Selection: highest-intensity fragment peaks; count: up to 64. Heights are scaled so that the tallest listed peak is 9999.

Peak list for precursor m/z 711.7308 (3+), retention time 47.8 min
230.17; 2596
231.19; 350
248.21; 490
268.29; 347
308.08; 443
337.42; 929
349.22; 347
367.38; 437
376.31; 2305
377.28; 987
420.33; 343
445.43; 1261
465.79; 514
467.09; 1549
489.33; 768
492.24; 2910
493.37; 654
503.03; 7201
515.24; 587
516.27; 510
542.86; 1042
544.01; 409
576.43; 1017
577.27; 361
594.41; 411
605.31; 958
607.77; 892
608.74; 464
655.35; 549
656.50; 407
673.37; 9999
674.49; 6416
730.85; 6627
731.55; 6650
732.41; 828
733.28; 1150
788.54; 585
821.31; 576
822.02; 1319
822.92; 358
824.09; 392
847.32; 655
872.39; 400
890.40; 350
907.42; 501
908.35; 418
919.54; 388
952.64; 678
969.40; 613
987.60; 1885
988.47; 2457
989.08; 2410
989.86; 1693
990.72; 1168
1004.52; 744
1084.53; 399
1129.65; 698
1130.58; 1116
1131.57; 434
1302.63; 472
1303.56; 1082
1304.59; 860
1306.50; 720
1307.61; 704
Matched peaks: 376.31 [y1 +K[+229.1629]]; 489.33 [y2 +L]; 576.43 [y3 +S]; 337.42 [y4++ +P]; 788.54 [y5 +D]; 919.54 [y6 +M]; 1129.65 [y8 +PL]; 492.24 [b2 +[+229.1629]-FD]; 605.31 [b3 +I]; 733.28 [b4 +Q]; 445.43 [b5++ +R]; 1004.52 [b6 +D]; 503.03 [b6++]; 607.77 [b8++ +PL]; 730.85 [b10++ +MD]; 655.35 [y4-H2O]; 872.39 [b5-NH3]; 987.60 [b6-NH3]; 1084.53 [b7-NH3]; 349.22 [a1]; 673.37 [y4 or b9++]; 493.37 [b2 13C]
Peptide call: [+229.1629]-FDIQRDPLMDPSLK[+229.1629], 0.99
PTMs: a TMT 6/10/11-plex tag on the N-terminus and a TMT 6/10/11-plex tag on K14; Elemental formula: C90[13C]8H159N21[15N]2O27S; Monoisotopic mass: 2132.1706 Da; Explained intensity: 49%; Bonds covered: 11 of 13; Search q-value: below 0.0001

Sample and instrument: The origin of the sample is Mus musculus. The peptides come from proteins digested with trypsin. The instrument in this experiment was Orbitrap Eclipse. Fragment masses are of low resolution, good to about 0.5 m/z.